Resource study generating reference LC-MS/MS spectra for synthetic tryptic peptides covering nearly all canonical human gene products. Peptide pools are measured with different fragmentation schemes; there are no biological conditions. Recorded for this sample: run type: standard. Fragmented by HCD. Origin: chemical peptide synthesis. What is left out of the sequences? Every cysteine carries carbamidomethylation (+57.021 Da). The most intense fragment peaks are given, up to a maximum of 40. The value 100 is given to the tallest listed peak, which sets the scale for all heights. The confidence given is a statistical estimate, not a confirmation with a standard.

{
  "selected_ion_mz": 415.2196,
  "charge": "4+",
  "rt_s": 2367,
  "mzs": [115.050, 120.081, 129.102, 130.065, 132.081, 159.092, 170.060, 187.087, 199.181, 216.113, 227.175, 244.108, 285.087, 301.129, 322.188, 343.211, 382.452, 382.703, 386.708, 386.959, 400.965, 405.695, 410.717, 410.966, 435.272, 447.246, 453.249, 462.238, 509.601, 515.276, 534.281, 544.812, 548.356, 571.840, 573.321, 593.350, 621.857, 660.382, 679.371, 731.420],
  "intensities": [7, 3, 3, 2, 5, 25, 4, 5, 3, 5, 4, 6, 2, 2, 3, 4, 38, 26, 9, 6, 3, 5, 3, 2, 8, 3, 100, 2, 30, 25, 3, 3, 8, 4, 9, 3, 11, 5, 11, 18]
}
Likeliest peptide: GGWDGSSRAVHLLFR (prob. 99%)
Modifications: none
Molecular formula: C74H112N24O20
Bond coverage: 9 of 14
Neutral mass: 1656.849 Da
Identified fragments: 115.050 b2; 120.081 imm F; 159.092 imm W; 199.181 LL-CO internal; 216.113 GW-CO internal; 227.175 LL internal; 244.108 GW internal; 301.129 b3; 322.188 y2; 343.211 y5²⁺; 386.708 y13⁴⁺; 386.959 y13⁴⁺ M+1; 400.965 y14⁴⁺; 410.717 precursor-H2O⁴⁺; 410.966 precursor-NH3⁴⁺; 435.272 y3; 453.249 y12³⁺; 515.276 y13³⁺; 534.281 y14³⁺; 548.356 y4; 593.350 y10²⁺; 621.857 y11²⁺; 679.371 y12²⁺